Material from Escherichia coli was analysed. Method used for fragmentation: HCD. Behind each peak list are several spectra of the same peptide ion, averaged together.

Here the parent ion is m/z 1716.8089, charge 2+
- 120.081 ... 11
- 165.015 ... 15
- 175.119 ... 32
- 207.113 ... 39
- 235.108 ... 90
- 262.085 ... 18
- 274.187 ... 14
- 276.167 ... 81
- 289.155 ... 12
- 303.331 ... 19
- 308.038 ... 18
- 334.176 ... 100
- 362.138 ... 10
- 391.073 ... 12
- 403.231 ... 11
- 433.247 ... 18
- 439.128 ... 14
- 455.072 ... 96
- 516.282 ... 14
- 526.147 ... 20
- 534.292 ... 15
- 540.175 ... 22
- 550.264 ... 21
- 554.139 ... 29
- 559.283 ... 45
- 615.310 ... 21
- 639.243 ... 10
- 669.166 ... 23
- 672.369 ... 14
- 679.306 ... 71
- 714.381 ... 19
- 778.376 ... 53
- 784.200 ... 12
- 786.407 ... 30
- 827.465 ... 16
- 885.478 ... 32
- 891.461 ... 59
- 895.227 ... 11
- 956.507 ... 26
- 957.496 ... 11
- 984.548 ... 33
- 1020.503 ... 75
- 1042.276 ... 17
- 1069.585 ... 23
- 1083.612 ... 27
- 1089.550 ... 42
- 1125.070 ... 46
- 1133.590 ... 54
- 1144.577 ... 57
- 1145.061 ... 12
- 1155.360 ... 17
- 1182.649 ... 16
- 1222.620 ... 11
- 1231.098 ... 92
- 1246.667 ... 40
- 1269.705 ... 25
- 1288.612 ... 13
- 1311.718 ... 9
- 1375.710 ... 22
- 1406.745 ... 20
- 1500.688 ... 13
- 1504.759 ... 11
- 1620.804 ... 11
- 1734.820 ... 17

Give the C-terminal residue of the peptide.
Arginine, i.e. R.

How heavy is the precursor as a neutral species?
By the relation M = (m/z − 1.00728) × 2, M is 3431.603 Da.

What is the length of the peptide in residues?
Peptide length = 30 residues.

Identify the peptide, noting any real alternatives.
SFVVTC[+57.0215]YDPDAPTGSGWWHWVVVNLPADTR [99%]

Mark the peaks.
120.081 [Imm-F]; 175.119 [y1]; 207.113 [a2]; 235.108 [b2]; 262.085 [int TC[+57.0215]]; 276.167 [y2]; 334.176 [b3]; 433.247 [b4]; 439.128 [int C[+57.0215]YD]; 516.282 [b5-18]; 534.292 [b5]; 540.175 [int TC[+57.0215]YD]; 559.283 [y5]; 672.369 [y6]; 786.407 [y7]; 885.478 [y8]; 984.548 [y9]; 1083.612 [y10]; 1089.550 [y19(2+)]; 1125.070 [y20(2+)]; 1231.098 [y22(2+)]; 1269.705 [y11]; 1288.612 [y23(2+)]; 1406.745 [y12]; 1500.688 [y26(2+)]

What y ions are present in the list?
y1, y2, y5, y6, y7, y8, y9, y10, y11, y12, y19, y20, y22, y23 and y26.